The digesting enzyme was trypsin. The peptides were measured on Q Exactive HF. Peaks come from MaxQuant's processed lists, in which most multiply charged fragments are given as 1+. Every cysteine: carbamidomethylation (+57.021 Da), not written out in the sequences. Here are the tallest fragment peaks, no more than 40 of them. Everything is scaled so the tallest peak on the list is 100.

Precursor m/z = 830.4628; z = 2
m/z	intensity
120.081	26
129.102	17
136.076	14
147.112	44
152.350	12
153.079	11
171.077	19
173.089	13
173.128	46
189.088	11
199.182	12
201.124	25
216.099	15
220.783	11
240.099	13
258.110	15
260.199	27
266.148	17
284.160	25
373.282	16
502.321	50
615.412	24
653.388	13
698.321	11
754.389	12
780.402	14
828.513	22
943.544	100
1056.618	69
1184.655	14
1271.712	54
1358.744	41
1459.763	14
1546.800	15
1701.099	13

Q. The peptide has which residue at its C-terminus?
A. That is lysine (K).

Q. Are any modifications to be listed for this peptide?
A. None.

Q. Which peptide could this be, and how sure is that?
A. ISTSSQLDNVLEILK
Confidence: 99%

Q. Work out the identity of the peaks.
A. {"y1": 147.112, "y2": 260.199, "y3": 373.282, "y4": 502.321, "y5": 615.412, "y7": 828.513, "y8": 943.544, "y9": 1056.618, "y11": 1271.712, "y12": 1358.744, "b2": 201.124, "y1-H2O": 129.102, "b3-H2O": 284.160, "a2": 173.128, "internal-ST-H2O": 171.077, "internal-ST": 189.088, "internal-SQ": 216.099}